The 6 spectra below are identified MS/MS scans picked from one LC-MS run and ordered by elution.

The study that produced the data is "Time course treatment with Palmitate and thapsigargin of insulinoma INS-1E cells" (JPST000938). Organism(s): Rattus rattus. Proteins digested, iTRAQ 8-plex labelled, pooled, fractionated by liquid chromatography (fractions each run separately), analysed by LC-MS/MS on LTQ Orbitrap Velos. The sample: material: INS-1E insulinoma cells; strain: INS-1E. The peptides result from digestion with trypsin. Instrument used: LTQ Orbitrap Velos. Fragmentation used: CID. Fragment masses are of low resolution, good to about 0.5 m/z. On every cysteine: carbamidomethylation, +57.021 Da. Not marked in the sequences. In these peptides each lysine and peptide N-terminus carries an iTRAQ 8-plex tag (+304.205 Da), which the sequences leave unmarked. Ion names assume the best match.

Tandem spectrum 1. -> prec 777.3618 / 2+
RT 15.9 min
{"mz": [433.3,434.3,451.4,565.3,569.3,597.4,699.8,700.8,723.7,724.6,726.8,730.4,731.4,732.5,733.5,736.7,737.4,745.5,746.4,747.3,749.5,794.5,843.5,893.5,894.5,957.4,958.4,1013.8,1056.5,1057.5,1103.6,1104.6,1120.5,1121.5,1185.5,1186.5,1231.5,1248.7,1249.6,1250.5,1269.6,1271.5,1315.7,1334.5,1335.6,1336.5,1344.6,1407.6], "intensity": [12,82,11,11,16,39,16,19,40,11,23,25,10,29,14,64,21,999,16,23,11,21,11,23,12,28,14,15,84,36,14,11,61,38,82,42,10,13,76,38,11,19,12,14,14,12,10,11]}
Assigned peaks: 434.3 is b1, 597.4 is b2, 732.5 is a3, 794.5 is y6, 957.4 is y7, 958.4 is y7 M+1, 1120.5 is y8, 1121.5 is y8 M+1
Call: EYYTQNM[+15.9949]ER
Assignment confidence: 0.90
Formula: C59[13C]7H100N17[15N]O23S
Calculated mass: 1552.7135 Da
Bond coverage: 3 of 8
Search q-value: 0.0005

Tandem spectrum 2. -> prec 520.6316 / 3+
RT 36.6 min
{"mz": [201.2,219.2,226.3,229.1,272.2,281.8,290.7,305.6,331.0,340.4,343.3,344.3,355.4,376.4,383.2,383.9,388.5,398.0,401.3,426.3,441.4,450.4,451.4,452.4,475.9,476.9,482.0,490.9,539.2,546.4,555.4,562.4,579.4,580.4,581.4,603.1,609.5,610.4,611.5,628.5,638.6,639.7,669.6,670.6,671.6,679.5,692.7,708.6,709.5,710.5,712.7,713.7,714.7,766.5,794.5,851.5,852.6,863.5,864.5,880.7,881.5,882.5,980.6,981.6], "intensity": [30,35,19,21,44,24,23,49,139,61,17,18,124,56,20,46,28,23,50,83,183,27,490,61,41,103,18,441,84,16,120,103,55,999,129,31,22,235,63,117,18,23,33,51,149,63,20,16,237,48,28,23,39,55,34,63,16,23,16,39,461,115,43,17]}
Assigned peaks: 290.7 is y2++, 340.4 is y3++, 355.4 is b4++, 376.4 is b1, 383.9 is b5++, 398.0 is y4++, 426.3 is y5++, 441.4 is b6++, 451.4 is y1, 452.4 is y1 M+1, 475.9 is y6++, 490.9 is b7++, 555.4 is b8++, 562.4 is y2-H2O, 580.4 is y2, 581.4 is y2 M+1, 610.4 is b3, 611.5 is b3 M+1, 679.5 is y3, 709.5 is b4, 710.5 is b4 M+1, 766.5 is b5, 794.5 is y4, 851.5 is y5, 852.6 is y5 M+1, 863.5 is b6-H2O, 864.5 is b6-H2O M+1, 881.5 is b6, 882.5 is b6 M+1, 980.6 is b7, 981.6 is b7 M+1
Call: AYAVGDVEK
Assignment confidence: 0.99
Formula: C56[13C]14H114N16[15N]2O21
Calculated mass: 1558.8816 Da
Bond coverage: 7 of 8
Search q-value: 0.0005

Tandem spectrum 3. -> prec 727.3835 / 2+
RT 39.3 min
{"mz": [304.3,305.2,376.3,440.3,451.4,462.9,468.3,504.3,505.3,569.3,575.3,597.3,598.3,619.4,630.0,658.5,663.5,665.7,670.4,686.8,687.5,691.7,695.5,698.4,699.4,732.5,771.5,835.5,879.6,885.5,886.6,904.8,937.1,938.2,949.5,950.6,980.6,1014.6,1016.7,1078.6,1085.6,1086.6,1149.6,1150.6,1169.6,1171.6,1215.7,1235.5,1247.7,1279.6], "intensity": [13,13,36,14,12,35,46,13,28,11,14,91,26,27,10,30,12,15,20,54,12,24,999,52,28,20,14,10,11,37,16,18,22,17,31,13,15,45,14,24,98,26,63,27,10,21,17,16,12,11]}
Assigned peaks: 376.3 is b1, 504.3 is y4, 505.3 is b2, 619.4 is b3, 949.5 is y8, 1078.6 is y9
Call: AENIM[+15.9949]ASLER
Assignment confidence: 0.90
Formula: C53[13C]7H104N17[15N]O21S
Calculated mass: 1452.7549 Da
Bond coverage: 4 of 9
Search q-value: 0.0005

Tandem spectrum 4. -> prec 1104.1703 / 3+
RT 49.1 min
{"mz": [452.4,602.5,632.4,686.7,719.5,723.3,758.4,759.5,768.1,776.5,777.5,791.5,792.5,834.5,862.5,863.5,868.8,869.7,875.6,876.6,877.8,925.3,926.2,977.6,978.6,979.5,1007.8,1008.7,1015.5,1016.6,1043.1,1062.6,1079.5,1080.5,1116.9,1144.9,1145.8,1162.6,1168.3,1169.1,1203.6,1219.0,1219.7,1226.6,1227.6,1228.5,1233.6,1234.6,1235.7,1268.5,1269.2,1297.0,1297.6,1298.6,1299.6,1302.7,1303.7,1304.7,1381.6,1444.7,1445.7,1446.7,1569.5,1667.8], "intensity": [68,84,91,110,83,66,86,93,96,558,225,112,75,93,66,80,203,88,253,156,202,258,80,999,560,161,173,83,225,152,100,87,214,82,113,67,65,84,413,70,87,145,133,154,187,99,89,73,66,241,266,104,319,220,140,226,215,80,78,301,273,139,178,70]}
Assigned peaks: 452.4 is b1, 602.5 is b8++, 632.4 is y6, 719.5 is y7, 723.3 is y14++, 758.4 is y8-H2O, 759.5 is y8-NH3, 776.5 is y8, 777.5 is y8 M+1, 791.5 is b4, 862.5 is b5, 875.6 is y9, 876.6 is y9 M+1, 977.6 is b6, 978.6 is b6 M+1, 1007.8 is b15++, 1043.1 is b16++, 1062.6 is y11-NH3, 1079.5 is y11, 1080.5 is y11 M+1, 1116.9 is b17++, 1144.9 is b18++, 1203.6 is b8, 1219.0 is b19++, 1226.6 is y12, 1268.5 is b20++, 1297.0 is b21++, 1297.6 is y13, 1298.6 is y13 M+1, 1302.7 is b9, 1303.7 is b9 M+1, 1444.7 is y14, 1445.7 is y14 M+1
Call: FSHDADPEVSYNSIFAM[+15.9949]GM[+15.9949]VGSGTNNAR
Assignment confidence: 0.99
Formula: C133[13C]7H212N39[15N]O49S2
Calculated mass: 3309.4973 Da
Bond coverage: 15 of 27
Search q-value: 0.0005

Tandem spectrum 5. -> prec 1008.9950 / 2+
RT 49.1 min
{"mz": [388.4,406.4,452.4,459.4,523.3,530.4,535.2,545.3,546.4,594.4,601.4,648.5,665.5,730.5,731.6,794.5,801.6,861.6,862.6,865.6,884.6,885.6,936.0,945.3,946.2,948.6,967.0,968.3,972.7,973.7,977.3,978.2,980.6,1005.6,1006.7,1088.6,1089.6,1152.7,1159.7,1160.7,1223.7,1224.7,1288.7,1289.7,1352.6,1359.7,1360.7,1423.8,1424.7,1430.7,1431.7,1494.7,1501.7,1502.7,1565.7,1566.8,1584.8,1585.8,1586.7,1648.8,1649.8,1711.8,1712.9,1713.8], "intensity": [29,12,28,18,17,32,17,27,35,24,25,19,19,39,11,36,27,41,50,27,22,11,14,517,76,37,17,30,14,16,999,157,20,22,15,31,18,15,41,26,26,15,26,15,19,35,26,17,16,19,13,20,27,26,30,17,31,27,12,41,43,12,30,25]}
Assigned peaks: 388.4 is y3-H2O, 452.4 is b1, 594.4 is b3, 794.5 is b5, 865.6 is b6, 1005.6 is y8, 1006.7 is y8 M+1, 1223.7 is y10, 1224.7 is y10 M+1, 1565.7 is y14, 1566.8 is y14 M+1
Call: M[+15.9949]AAAEAM[+15.9949]PFLLECAR
Assignment confidence: 0.90
Formula: C79[13C]7H141N22[15N]O26S3
Calculated mass: 2015.9785 Da
Bond coverage: 5 of 14
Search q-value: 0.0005

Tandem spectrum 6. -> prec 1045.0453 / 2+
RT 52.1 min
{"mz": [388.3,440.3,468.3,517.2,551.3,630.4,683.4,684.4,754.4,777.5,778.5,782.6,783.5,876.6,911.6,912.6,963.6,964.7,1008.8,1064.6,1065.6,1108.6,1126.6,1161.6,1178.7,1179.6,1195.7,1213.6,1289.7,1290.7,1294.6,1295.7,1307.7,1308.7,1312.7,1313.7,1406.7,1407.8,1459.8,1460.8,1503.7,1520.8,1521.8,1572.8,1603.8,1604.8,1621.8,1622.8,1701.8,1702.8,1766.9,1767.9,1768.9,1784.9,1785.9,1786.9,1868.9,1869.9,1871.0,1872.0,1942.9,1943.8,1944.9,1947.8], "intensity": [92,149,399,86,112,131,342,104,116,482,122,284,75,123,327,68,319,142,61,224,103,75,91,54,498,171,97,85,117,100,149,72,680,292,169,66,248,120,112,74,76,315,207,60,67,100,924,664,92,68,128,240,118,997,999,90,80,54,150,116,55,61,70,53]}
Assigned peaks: 388.3 is y3, 440.3 is a1, 468.3 is b1, 517.2 is y4, 551.3 is b2-H2O, 630.4 is y5, 683.4 is b3, 684.4 is b3 M+1, 754.4 is a4, 777.5 is y6, 778.5 is y6 M+1, 782.6 is b4, 783.5 is b4 M+1, 876.6 is y7, 911.6 is b5, 912.6 is b5 M+1, 963.6 is y8, 964.7 is y8 M+1, 1064.6 is y9, 1065.6 is y9 M+1, 1108.6 is b7-H2O, 1126.6 is b7, 1161.6 is y10-NH3, 1178.7 is y10, 1179.6 is y10 M+1, 1195.7 is b8-H2O, 1213.6 is b8, 1289.7 is y11-H2O, 1294.6 is b9-H2O, 1307.7 is y11, 1308.7 is y11 M+1, 1312.7 is b9, 1313.7 is b9 M+1, 1406.7 is y12, 1407.8 is y12 M+1, 1459.8 is b10, 1460.8 is b10 M+1, 1503.7 is y13-NH3, 1520.8 is y13, 1521.8 is y13 M+1, 1572.8 is b11, 1603.8 is y14-H2O, 1604.8 is y14-NH3, 1621.8 is y14, 1622.8 is y14 M+1, 1701.8 is b12, 1702.8 is b12 M+1
Call: YTNVENTSVFLENVR
Assignment confidence: 0.99
Formula: C85[13C]7H145N24[15N]O30
Calculated mass: 2088.0794 Da
Bond coverage: 12 of 14
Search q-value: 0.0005